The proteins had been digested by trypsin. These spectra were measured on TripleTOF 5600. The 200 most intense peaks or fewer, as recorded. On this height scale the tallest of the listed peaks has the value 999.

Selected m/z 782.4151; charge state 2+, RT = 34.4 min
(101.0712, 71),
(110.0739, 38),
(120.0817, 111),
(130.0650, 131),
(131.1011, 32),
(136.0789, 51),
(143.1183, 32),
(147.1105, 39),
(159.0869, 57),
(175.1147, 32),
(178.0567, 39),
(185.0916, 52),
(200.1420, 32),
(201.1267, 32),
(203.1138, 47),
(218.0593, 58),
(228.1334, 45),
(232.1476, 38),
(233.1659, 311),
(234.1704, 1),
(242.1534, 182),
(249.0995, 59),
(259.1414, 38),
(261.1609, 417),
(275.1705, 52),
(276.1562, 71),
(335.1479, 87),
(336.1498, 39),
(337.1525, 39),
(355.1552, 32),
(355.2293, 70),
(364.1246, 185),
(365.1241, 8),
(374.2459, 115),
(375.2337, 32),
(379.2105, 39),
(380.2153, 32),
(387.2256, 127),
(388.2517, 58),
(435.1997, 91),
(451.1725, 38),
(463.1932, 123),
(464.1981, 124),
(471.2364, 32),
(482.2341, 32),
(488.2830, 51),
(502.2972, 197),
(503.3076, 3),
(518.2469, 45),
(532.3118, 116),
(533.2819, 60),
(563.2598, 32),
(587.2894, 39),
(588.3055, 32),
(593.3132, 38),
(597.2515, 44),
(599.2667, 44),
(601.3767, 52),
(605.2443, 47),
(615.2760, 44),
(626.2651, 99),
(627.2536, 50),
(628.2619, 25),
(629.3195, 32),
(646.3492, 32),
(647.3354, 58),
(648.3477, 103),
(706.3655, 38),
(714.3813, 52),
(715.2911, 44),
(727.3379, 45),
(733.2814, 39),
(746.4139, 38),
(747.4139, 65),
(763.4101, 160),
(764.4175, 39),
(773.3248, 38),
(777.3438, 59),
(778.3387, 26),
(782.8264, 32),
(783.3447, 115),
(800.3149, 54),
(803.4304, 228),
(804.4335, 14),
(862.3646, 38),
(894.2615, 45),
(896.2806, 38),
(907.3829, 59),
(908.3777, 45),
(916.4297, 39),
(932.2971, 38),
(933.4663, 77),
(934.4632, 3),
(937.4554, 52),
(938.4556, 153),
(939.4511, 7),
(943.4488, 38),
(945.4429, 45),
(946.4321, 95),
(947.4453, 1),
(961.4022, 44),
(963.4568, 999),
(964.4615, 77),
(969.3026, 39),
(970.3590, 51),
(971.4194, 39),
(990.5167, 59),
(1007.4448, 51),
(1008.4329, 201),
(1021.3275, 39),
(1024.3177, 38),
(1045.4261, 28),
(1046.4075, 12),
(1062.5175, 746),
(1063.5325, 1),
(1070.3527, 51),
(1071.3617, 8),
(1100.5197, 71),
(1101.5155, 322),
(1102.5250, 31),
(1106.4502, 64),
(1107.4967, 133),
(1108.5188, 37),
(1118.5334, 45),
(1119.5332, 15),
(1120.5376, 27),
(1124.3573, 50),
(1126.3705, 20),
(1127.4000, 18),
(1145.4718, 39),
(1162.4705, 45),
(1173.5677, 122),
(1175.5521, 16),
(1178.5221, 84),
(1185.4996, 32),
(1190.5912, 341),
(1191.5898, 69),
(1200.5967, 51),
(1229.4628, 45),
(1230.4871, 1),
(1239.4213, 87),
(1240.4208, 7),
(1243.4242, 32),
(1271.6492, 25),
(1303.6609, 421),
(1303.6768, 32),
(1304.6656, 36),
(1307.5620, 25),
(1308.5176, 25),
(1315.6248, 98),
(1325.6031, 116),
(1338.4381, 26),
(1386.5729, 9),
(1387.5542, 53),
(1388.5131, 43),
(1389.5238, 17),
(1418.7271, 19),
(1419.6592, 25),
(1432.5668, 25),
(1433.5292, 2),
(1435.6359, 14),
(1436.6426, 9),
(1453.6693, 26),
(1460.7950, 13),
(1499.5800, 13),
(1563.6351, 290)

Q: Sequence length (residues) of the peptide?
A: Its length is 14 residues.

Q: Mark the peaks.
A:
  101.0712 Q immonium
  120.0817 F immonium
  147.1105 y(1)
  218.0593 C(cam)G internal
  228.1334 QV internal
  233.1659 a(2)
  234.1704 a(2) 13C
  261.1609 b(2)
  275.1705 y(2)
  374.2459 b(3)
  388.2517 y(3)
  482.2341 y(9)++
  502.2972 b(4)
  532.3118 y(5)
  587.2894 y(11)-NH3++
  601.3767 b(5)
  629.3195 y(6)-H2O
  647.3354 y(6)
  746.4139 y(7)
  803.4304 y(8)
  804.4335 y(8) 13C
  945.4429 y(9)-H2O
  946.4321 y(9)-NH3
  963.4568 y(9)
  964.4615 y(9) 13C
  1062.5175 y(10)
  1173.5677 y(11)-NH3
  1190.5912 y(11)
  1191.5898 y(11) 13C
  1271.6492 b(12)-H2O
  1303.6609 y(12)
  1304.6656 y(12) 13C

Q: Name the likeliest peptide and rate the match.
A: FIIQVC(cam)GVDGSIQK
Confidence in the match: 0.99

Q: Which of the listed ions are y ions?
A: y1, y2, y3, y5, y6, y7, y8, y9, y10, y11 and y12.